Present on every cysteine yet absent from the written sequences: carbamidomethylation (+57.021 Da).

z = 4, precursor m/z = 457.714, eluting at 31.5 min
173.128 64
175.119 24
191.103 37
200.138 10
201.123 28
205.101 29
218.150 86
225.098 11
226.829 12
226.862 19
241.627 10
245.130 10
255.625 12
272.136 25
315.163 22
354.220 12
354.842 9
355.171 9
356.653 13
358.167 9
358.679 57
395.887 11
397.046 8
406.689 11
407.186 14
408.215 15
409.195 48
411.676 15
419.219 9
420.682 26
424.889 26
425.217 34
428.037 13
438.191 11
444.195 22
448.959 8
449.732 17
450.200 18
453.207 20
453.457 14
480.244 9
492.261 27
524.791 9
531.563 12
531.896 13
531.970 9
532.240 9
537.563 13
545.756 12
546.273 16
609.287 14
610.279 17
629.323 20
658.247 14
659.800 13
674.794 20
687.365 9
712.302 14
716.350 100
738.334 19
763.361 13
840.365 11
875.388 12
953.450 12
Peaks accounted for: 218.150 = y2, 480.244 = y4, 609.287 = y5, 738.334 = y6, 875.388 = y7, 659.800 = y11++, 272.136 = b2, 409.195 = b3, 205.101 = b3++, 255.625 = b4++, 712.302 = b6, 356.653 = b6++, 840.365 = b7, 420.682 = b7++, 953.450 = b8, 545.756 = b9++, 610.279 = b10++, 407.186 = b10+++, 674.794 = b11++, 450.200 = b11+++, 537.563 = b13+++, 200.138 = y2-H2O, 201.123 = y2-NH3, 315.163 = y3-H2O, 411.676 = b7-H2O++, 453.207 = precursor-H2O++++, 453.457 = precursor-NH3++++
Hits: {"RDHTSDQLHEEFDAK": "99%"}
Modified residues: none | Elemental formula: C76H114N24O29 | Stretches of unproven order: R1-D2, S5-D6, F12-D13, A14-K15

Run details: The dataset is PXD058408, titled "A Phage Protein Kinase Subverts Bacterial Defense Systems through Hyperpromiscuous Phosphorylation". The biological material was derived from Escherichia coli. Conditions of this sample: material: cells. enzyme=trypsin. Dissociation method: HCD.